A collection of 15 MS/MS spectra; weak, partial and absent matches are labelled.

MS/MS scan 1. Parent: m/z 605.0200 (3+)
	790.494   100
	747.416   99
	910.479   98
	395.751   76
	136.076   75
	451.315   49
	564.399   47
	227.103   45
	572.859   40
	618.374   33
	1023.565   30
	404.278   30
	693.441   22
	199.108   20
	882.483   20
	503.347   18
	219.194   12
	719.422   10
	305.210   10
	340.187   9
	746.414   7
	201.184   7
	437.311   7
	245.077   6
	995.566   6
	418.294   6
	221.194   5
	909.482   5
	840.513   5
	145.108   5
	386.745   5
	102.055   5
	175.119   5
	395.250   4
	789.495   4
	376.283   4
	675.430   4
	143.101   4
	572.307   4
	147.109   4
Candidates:
* [iTRAQ8plex]-VVDEYLPEIK[iTRAQ8plex]	99%
Monoisotopic mass: 1812.0494 Da; Explained intensity: 87%
What each peak is: imm. E (102.055) | imm. Y (136.076) | int. PE-CO (199.108) | int. PE (227.103) | int. DE (245.077) | cleaved tag (305.210) | int. LPE (340.187) | a1 (376.283) | y4-H2O 2+ (386.745) | y4 2+ (395.751) | b1 (404.278) | y1 (451.315) | b2 (503.347) | y2 (564.399) | b3 (618.374) | y3-H2O (675.430) | y3 (693.441) | a4 (719.422) | b4 (747.416) | y4 (790.494) | a5 (882.483) | b5 (910.479) | a6 (995.566) | b6 (1023.565)

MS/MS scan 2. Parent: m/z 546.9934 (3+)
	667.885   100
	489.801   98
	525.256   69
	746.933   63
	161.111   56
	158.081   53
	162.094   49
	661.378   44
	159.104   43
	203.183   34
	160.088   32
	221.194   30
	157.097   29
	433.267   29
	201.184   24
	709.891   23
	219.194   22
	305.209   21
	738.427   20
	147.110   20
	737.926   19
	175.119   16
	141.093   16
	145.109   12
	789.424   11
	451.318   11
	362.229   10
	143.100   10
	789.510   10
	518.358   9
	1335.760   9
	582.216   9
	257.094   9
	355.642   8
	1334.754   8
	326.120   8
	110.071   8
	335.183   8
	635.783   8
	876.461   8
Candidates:
* [iTRAQ8plex]-GALDTGGVK[iTRAQ8plex]GR	98%
Monoisotopic mass: 1637.9674 Da; Explained intensity: 22%
What each peak is: y1 (175.119) | cleaved tag (305.209) | b1 (362.229) | b2 (433.267) | y7 2+ (489.801) | a3 (518.358) | b4 (661.378) | b7 (876.461)

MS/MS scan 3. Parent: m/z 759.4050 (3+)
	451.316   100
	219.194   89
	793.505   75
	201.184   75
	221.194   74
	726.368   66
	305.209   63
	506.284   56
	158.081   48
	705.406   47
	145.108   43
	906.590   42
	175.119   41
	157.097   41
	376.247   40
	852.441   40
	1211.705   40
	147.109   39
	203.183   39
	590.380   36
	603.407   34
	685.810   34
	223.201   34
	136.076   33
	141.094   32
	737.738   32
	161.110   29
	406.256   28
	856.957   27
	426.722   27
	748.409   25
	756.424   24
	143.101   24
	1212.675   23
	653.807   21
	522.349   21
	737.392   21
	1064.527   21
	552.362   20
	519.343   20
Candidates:
* [iTRAQ8plex]-TLADM[Oxidation]M[Oxidation]ENQLGK[iTRAQ8plex]ITA	99%
Monoisotopic mass: 2275.2013 Da; Explained intensity: 23%
What each peak is: cleaved tag (305.209) | b1 (406.256) | b2 (519.343) | b3 (590.380) | b4 (705.406) | y5 (793.505) | b5 (852.441) | y6 (906.590) | b7-CH4SO (1064.527)

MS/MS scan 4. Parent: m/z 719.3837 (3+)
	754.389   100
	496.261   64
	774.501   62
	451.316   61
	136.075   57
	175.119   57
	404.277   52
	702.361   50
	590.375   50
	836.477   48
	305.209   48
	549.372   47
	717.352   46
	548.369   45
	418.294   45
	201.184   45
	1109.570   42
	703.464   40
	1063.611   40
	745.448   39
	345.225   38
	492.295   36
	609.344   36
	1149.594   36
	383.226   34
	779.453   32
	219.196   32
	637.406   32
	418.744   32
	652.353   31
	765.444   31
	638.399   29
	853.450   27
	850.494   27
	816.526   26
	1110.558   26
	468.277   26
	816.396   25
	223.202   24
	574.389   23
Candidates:
* [iTRAQ8plex]-ISM[Oxidation]LAVAGYLAQEAGWR	90%
Monoisotopic mass: 2155.1403 Da; Explained intensity: 22%
What each peak is: imm. Y (136.075) | y1 (175.119) | cleaved tag (305.209) | b1 (418.294) | b3 (652.353) | b4 (765.444) | b5 (836.477) | b8 (1063.611)

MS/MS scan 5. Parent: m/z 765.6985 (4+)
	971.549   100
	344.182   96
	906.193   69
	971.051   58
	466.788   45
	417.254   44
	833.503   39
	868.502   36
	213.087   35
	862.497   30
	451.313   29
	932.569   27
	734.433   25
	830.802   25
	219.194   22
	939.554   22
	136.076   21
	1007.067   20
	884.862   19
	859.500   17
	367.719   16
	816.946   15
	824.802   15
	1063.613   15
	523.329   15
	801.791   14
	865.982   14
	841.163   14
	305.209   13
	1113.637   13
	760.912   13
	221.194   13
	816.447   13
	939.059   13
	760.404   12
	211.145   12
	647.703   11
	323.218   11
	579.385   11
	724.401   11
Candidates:
* [iTRAQ8plex]-AAQM[Oxidation]GILALM[Oxidation]VHEK[iTRAQ8plex]LGVSILPDL	60%
What each peak is: y3 (344.182) | b17 3+ (801.791) | b18 3+ (830.802) | b19 3+ (868.502) | b20 3+ (906.193)

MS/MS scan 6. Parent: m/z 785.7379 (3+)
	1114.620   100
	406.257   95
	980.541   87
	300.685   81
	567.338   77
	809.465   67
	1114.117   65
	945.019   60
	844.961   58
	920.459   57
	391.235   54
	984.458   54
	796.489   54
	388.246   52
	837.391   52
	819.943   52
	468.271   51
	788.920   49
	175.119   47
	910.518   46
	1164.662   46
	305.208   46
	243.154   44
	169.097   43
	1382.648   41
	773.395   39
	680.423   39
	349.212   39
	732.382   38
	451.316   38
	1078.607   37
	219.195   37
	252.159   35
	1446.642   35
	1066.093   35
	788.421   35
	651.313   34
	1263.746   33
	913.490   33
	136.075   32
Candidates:
* [iTRAQ8plex]-TPPPVLGGSNFFWM[Oxidation]VTER	90%
Monoisotopic mass: 2354.2036 Da; Explained intensity: 25%
What each peak is: y1 (175.119) | b1 (406.257) | y5 (651.313) | y6-CH4SO (773.395) | b5 (796.489) | y6 (837.391) | y7-CH4SO (920.459) | y7 (984.458) | y12-CH4SO (1382.648) | y12 (1446.642)

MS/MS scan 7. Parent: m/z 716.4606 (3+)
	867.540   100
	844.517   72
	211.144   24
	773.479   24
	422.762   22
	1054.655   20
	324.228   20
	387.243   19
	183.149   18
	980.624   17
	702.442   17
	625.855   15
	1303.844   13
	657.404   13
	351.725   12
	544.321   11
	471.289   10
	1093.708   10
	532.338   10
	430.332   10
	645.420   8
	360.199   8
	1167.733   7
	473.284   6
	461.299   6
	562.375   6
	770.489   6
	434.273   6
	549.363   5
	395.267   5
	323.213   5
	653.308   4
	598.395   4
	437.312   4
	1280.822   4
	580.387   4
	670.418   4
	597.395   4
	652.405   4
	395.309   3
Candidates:
* [iTRAQ8plex]-GVALGAAPLLLPLLALGAGR	99%
Monoisotopic mass: 2146.3508 Da; Explained intensity: 77%
What each peak is: int. PL-CO (183.149) | int. PL (211.144) | int. PLL (324.228) | y4 (360.199) | int. APLL (395.267) | y9 2+ (434.273) | int. PLLL (437.312) | b2 (461.299) | y5 (473.284) | b3 (532.338) | y6 (544.321) | b4 (645.420) | y7 (657.404) | b5 (702.442) | y8 (770.489) | b6 (773.479) | b7 (844.517) | y9 (867.540) | y10 (980.624) | b9 (1054.655) | y11 (1093.708) | b10 (1167.733) | b11 (1280.822) | y13 (1303.844)

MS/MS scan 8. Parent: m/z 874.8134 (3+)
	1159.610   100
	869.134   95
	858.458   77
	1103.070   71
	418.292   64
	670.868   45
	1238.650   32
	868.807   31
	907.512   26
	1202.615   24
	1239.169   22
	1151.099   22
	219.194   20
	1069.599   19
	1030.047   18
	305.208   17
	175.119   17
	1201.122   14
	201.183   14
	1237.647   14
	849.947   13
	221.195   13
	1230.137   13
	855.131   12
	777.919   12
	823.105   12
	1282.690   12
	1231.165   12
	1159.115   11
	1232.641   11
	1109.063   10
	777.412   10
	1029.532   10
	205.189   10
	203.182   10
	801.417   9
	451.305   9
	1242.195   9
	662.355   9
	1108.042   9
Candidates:
* [iTRAQ8plex]-IFNLDLFDRDGNK[iTRAQ8plex]YGAR	90%
Monoisotopic mass: 2621.4175 Da; Explained intensity: 53%
What each peak is: y1 (175.119) | b1 (418.292) | y9-NH3 2+ (662.355) | y9 2+ (670.868) | b10 2+ (777.412) | b10 2+ iso1 (777.919) | y12-NH3 2+ (849.947) | y12 2+ (858.458) | precursor-H2O 3+ (868.807) | precursor-NH3 3+ (869.134) | b5 (907.512) | y15 2+ (1029.532) | y7 (1069.599) | y16 2+ (1103.070) | b8 (1282.690)

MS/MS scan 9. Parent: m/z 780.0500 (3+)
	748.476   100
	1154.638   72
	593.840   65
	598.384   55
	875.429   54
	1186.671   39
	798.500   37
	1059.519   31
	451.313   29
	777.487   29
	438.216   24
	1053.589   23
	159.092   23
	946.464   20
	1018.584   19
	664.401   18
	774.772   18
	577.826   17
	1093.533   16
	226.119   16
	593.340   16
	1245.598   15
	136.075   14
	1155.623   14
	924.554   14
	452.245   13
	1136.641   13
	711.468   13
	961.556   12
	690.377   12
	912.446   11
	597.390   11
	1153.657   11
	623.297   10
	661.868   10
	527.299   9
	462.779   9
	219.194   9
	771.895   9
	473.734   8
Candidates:
* [iTRAQ8plex]-LC[Carbamidomethyl]YNGFWFAPEM[Oxidation]DLVR	90%
Monoisotopic mass: 2337.1229 Da; Explained intensity: 23%
What each peak is: imm. Y (136.075) | imm. W (159.092) | y7 2+ (438.216) | y8 2+ (473.734) | y7 (875.429) | b5 (912.446) | y8 (946.464) | b6 (1059.519) | y9 (1093.533) | b7 (1245.598)

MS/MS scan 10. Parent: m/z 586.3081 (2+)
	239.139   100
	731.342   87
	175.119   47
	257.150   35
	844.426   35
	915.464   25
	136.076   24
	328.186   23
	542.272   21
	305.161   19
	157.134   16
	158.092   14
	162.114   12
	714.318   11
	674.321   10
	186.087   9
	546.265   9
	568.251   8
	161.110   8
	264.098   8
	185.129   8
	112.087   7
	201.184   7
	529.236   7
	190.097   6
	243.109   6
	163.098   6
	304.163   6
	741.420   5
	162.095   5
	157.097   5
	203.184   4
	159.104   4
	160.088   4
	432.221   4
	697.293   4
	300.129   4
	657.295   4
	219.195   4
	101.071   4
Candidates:
* [Acetyl]-TIAIGQNQER	99%
Monoisotopic mass: 1170.5993 Da; Explained intensity: 75%
What each peak is: imm. Q (101.071) | imm. R-NH3 (112.087) | int. IA-CO (157.134) | y1-NH3 (158.092) | y1 (175.119) | int. IA (185.129) | int. GQ (186.087) | b2-H2O (239.139) | int. QN (243.109) | b2 (257.150) | int. GQN (300.129) | y2 (304.163) | b3 (328.186) | y3 (432.221) | y4-NH3 (529.236) | y4 (546.265) | y5-NH3 (657.295) | y5 (674.321) | y6-NH3 (714.318) | y6 (731.342) | y7 (844.426) | y8 (915.464)

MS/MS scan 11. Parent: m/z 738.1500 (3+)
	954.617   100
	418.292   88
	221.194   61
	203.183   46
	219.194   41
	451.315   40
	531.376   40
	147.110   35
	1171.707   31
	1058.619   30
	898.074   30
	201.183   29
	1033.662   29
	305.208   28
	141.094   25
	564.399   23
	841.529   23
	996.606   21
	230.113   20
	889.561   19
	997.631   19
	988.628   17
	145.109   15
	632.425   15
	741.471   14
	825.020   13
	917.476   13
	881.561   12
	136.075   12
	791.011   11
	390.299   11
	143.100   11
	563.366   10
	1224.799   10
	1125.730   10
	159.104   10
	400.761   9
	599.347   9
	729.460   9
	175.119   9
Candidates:
* [iTRAQ8plex]-LITVSAVVEK[iTRAQ8plex]LK[iTRAQ8plex]	99%
Monoisotopic mass: 2211.4334 Da; Explained intensity: 42%
What each peak is: cleaved tag (305.208) | a1 (390.299) | b1 (418.292) | y1 (451.315) | b2 (531.376) | y4 2+ (563.366) | y2 (564.399) | b3 (632.425) | y8 2+ (741.471) | y9 2+ (791.011) | b10 2+ (825.020) | y10 2+ (841.529) | b11 2+ (881.561) | b6 (889.561) | y11 2+ (898.074) | b7 (988.628) | y4 (1125.730) | y5 (1224.799)

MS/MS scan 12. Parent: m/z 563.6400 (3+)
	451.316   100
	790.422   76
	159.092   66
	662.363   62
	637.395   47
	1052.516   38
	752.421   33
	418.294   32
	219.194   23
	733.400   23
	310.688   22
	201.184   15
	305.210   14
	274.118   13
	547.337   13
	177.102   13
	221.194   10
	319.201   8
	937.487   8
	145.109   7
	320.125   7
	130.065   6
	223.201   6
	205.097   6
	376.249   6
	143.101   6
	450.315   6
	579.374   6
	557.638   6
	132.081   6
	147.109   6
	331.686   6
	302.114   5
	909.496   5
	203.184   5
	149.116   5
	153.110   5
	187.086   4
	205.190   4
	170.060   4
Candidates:
* [iTRAQ8plex]-LEDAGFDWK[iTRAQ8plex]	99%
Monoisotopic mass: 1687.9031 Da; Explained intensity: 81%
What each peak is: imm. W (159.092) | int. GF-CO (177.102) | int. GF (205.097) | int. DW-CO (274.118) | int. DW (302.114) | cleaved tag (305.210) | y2-NH3 2+ (310.688) | y2 2+ (319.201) | int. GFD (320.125) | b1 (418.294) | y1 (451.316) | b2 (547.337) | precursor-H2O 3+ (557.638) | y2 (637.395) | b3 (662.363) | b4 (733.400) | y3 (752.421) | b5 (790.422) | a6 (909.496) | b6 (937.487) | b7 (1052.516)

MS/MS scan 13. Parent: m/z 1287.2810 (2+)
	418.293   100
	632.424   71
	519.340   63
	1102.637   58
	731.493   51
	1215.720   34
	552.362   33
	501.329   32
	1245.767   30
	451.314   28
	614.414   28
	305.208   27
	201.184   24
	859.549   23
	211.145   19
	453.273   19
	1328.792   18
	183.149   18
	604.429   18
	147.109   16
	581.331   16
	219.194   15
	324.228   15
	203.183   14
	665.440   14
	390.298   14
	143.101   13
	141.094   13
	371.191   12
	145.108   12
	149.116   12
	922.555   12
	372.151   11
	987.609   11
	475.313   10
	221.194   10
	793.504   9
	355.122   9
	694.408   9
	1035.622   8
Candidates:
* [iTRAQ8plex]-ITLVQQDLLPILEQITK[iTRAQ8plex]	99%
Monoisotopic mass: 2572.5665 Da; Explained intensity: 77%
What each peak is: cleaved tag (305.208) | int. LLP (324.228) | int. LEQ (371.191) | int. QQD (372.151) | a1 (390.298) | b1 (418.293) | y1 (451.314) | b2-H2O (501.329) | b2 (519.340) | y2 (552.362) | a3 (604.429) | b3-H2O (614.414) | b3 (632.424) | y3 (665.440) | int. PILEQI (694.408) | b4 (731.493) | y4 (793.504) | b5 (859.549) | y5 (922.555) | b6 (987.609) | y6 (1035.622) | b7 (1102.637) | b8 (1215.720) | y8 (1245.767) | b9 (1328.792)

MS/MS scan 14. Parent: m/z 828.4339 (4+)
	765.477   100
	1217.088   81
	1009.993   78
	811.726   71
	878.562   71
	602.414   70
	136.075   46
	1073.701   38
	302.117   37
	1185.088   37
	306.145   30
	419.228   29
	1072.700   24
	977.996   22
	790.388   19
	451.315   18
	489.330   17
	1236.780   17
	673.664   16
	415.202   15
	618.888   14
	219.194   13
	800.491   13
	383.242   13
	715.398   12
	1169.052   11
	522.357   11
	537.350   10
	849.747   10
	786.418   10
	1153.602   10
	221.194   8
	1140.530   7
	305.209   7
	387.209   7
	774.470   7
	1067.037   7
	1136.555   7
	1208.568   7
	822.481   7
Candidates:
* [iTRAQ8plex]-ALLYIPGM[Oxidation]LPFELSK[iTRAQ8plex]DM[Oxidation]FDENAR	60%
What each peak is: imm. Y (136.075) | int. PGM[Oxidation] (302.117) | cleaved tag (305.209) | int. IPGM[Oxidation] (415.202) | b2 (489.330) | b3 (602.414) | y14 3+ (673.664) | b4 (765.477) | y18 3+ (811.726) | b5 (878.562) | y14-CH4SO 2+ (977.996) | y14 2+ (1009.993) | y18-CH4SO 2+ (1185.088) | y18-NH3 2+ (1208.568) | y18 2+ (1217.088)

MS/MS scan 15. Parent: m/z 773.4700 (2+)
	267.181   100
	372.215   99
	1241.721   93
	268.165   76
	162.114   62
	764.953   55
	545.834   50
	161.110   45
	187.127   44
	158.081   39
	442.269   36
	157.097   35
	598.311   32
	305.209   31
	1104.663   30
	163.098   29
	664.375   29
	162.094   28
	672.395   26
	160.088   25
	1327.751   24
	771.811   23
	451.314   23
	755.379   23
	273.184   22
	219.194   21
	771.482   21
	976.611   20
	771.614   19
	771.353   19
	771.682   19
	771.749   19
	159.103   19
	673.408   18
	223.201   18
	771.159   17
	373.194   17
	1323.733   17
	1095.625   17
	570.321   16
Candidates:
* [iTRAQ8plex]-HQGINQLK[iTRAQ8plex]	90%
Monoisotopic mass: 1544.9248 Da; Explained intensity: 17%
What each peak is: cleaved tag (305.209) | b1 (442.269) | y1 (451.314) | b2 (570.321) | precursor-NH3 2+ (764.953) | y6 (976.611) | b7 (1095.625) | y7 (1104.663)

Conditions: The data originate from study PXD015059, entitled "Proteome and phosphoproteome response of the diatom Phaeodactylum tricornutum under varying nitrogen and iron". In terms of species, the sample is from Phaeodactylum tricornutum. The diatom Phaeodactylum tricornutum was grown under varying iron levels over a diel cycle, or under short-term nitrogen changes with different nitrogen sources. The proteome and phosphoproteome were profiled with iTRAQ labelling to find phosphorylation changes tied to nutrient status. Trypsin digestion, iTRAQ 8-plex labelling, fractionation, IMAC phosphopeptide enrichment for phospho runs, LC-MS/MS on LTQ Orbitrap Velos or Velos Pro. Proteolysis was carried out with trypsin. Measurements were performed with LTQ Orbitrap Velos as the instrument.